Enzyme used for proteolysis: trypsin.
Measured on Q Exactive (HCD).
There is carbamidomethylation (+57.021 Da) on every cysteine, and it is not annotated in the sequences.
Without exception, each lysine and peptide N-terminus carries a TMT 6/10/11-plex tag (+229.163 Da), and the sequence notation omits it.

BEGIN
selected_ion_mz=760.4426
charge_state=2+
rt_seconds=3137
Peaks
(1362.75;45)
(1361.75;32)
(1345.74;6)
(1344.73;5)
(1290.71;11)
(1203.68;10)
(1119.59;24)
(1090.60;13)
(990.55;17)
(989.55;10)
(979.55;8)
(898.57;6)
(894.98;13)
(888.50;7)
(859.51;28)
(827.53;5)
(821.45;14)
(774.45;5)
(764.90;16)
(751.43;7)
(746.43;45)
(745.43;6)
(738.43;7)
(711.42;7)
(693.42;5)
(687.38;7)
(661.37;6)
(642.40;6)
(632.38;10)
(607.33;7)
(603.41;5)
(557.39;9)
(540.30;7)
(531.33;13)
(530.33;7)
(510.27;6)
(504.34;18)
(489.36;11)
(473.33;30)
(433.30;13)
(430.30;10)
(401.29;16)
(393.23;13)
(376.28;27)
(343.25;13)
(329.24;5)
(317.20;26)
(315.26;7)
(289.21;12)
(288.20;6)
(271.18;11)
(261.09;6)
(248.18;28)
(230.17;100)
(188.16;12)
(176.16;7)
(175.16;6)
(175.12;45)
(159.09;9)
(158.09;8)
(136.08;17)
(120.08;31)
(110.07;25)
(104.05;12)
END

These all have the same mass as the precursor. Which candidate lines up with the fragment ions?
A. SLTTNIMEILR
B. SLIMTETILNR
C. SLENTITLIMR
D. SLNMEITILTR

Answer: A

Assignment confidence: 0.99
Identified fragments: 104.05 -> immonium M, 158.09 -> y1-NH3, 175.12 -> y1, 230.17 -> whole tag, 271.18 -> y2-NH3, 288.20 -> y2, 289.21 -> a1, 317.20 -> b1, 401.29 -> y3, 530.33 -> y4, 531.33 -> b3, 632.38 -> b4, 661.37 -> y5, 746.43 -> b5, 751.43 -> precursor-H2O++, 774.45 -> y6, 859.51 -> b6, 888.50 -> y7, 989.55 -> y8, 990.55 -> b7, 1090.60 -> y9, 1119.59 -> b8, 1203.68 -> y10